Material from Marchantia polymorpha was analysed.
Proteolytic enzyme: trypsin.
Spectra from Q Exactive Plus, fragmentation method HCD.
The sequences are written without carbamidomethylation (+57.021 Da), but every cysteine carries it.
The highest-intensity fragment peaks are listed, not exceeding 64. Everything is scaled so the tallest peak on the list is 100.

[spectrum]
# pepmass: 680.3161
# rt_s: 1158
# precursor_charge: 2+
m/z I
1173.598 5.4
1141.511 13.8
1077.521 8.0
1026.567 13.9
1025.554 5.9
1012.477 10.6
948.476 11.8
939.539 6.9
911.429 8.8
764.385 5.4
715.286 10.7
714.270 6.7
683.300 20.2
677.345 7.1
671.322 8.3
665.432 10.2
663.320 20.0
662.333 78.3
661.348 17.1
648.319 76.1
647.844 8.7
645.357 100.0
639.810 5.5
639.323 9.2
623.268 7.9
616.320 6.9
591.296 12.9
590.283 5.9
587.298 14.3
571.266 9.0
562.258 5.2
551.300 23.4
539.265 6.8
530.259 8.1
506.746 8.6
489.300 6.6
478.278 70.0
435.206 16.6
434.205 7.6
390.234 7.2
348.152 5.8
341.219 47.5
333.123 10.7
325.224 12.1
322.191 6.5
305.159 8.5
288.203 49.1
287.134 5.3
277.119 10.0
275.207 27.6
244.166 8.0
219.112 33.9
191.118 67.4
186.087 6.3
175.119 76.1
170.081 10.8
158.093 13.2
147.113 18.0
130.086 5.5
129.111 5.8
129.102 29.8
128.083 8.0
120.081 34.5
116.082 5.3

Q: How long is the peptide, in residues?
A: It contains 11 residues.

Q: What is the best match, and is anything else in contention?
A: AFETM[Oxidation]QM[Oxidation]VDKK
Estimated confidence: high

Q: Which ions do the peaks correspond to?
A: 120.081 imm F, 129.102 y1-H2O, 130.086 y1-NH3, 147.113 y1, 191.118 a2, 219.112 b2, 275.207 y2, 348.152 b3, 390.234 y3, 489.300 y4, 506.746 y8^2, 539.265 y9-CH4SO^2, 562.258 y9-H2O^2, 571.266 y9^2, 648.319 precursor-CH4SO^2, 671.322 precursor-H2O^2, 764.385 y6, 911.429 y7, 948.476 y8-CH4SO, 1012.477 y8, 1077.521 y9-CH4SO, 1141.511 y9

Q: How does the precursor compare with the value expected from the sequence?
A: The error is -2.5 ppm, given a calculated m/z of 680.3178.

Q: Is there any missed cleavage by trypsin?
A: 1, after K10.

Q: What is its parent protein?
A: Hyaluronan/mRNA-binding protein domain-containing protein (AXG93_402s1140, A0A176WDL4), residues 359 to 369 (other genes whose proteins hold it: 1).